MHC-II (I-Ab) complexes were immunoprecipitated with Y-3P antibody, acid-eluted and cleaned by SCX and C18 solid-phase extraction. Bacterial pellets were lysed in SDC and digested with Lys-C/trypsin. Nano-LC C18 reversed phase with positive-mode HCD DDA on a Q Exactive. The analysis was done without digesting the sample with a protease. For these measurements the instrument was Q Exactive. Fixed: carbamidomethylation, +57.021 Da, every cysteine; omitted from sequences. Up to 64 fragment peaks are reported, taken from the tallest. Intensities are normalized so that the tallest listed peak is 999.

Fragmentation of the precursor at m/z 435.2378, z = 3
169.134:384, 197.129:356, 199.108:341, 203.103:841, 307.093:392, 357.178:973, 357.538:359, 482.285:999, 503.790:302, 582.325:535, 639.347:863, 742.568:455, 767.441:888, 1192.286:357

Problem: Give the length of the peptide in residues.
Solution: Number of residues: 13.

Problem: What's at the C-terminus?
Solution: S = serine.

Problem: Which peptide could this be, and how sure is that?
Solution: NPEPVKGPKPGPS
Certainty: 99%

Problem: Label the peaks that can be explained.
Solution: int. PV-CO at 169.134; int. PV at 197.129; y2 at 203.103; y4 at 357.178; y10++ at 482.285; y6 at 582.325; y7 at 639.347; y8 at 767.441

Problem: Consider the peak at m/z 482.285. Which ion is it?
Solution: The signal at m/z 482.285 is annotated y10++: the last 10 residues (PVKGPKPGPS), charge 2+.